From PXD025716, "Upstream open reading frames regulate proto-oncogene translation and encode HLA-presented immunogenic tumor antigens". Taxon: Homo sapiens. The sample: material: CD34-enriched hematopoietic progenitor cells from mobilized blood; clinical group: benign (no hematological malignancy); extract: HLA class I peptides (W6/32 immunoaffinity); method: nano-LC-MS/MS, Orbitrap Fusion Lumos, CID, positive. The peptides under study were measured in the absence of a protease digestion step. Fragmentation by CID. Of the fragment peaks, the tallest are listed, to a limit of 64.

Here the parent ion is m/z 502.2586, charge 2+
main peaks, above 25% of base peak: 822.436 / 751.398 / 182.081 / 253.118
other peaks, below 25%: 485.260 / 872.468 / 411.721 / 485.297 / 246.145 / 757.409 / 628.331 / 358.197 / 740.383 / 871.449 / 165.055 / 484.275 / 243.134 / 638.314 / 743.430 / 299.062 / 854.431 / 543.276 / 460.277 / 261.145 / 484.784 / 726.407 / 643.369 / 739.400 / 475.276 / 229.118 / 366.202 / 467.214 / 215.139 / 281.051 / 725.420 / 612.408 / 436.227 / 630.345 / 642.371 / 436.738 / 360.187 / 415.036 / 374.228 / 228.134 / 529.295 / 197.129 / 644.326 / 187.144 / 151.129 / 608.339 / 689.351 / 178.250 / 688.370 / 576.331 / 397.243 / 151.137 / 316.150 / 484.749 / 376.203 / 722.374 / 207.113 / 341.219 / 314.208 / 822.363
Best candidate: NPTDPLLAY
Certainty: highly likely, 95%
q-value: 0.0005
Organism: Homo sapiens
Neutral mass: 1002.503 Da
Order not shown by the fragments: N1-L6
Matched peaks:
822.436  b8
751.398  b7
182.081  y1
253.118  y2
871.449  y8-H2O
638.314  b6
366.202  y3
Probably mixed in: TLVDNTINL, 2+, precursor 501.78. Ions: b2 215.139, y2 246.145, b3 314.208, y4 460.277, b5 543.276, b6 644.326, y6 689.351, b7 757.409